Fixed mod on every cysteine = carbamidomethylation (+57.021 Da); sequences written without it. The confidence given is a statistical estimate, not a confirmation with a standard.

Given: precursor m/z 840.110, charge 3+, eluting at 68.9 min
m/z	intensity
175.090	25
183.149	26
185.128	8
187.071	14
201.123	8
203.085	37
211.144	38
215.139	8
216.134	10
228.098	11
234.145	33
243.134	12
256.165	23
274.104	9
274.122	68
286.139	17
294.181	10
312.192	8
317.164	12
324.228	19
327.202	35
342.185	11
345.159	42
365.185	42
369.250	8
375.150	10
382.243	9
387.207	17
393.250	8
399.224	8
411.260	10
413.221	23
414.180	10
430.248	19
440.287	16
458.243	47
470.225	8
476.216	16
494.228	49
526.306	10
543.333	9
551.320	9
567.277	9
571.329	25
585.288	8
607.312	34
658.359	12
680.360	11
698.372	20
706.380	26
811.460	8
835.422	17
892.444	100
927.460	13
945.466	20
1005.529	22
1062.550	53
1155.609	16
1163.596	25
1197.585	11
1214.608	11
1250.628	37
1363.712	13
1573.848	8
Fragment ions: a2 at 175.090; internal PL-CO at 183.149; internal AL at 185.128; internal GE at 187.071; internal LS at 201.123; b2 at 203.085; internal PL at 211.144; internal LE-CO at 215.139; y2-H2O at 216.134; y2 at 234.145; internal LE at 243.134; internal AAL at 256.165; internal SGE at 274.104; b3 at 274.122; internal GEV at 286.139; internal TPL-H2O at 294.181; internal TPL at 312.192; a4 at 317.164; internal PLL at 324.228; b4 at 345.159; y3 at 365.185; internal AALL at 369.250; internal SGET at 375.150; internal MAAL at 387.207; internal LGEV at 399.224; internal PLLS at 411.260; a5 at 430.248; b5 at 458.243; y4-H2O at 476.216; y4 at 494.228; a6 at 543.333; b6 at 571.329; y5 at 607.312; b7 at 658.359; y6 at 706.380; y7 at 835.422; y8 at 892.444; b10-H2O at 927.460; b10 at 945.466; y9 at 1005.529; y10 at 1062.550; b12 at 1155.609; y11 at 1163.596; y12 at 1250.628; y13 at 1363.712; y15 at 1573.848
Candidate sequences:
* AMAALLSGETPLLSTGLGEVLEMSK: 99%
Formula: C109H188N26O37S2 | Matched intensity: 83% | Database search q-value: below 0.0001 | Measured neutral mass: 2517.308 Da | Order not shown by the fragments: A1-M2, G8-T10, P11-L12, S24-K25

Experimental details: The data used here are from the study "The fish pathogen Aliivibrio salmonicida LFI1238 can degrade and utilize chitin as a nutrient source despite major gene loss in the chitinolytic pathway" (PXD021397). The sample under study is from Aliivibrio salmonicida LFI1238. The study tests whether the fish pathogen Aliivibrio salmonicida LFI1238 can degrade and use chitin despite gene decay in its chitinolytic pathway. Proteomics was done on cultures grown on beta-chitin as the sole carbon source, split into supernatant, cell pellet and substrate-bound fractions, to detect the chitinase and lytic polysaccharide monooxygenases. Cultures in minimal medium with 1% beta-chitin harvested at mid-exponential phase; supernatant, pellet and chitin-bound fractions; BugBuster lysis, TCA precipitation, short SDS-gel cleanup, in-gel trypsin digestion, C18 ZipTip; label-free LC-MS/MS on Q Exactive. Experimental condition: strain: LFI1238; medium: minimal medium with 1% beta-chitin as sole carbon source; time: mid-exponential phase. Proteins were cut into peptides with trypsin. These are HCD spectra acquired on Q Exactive.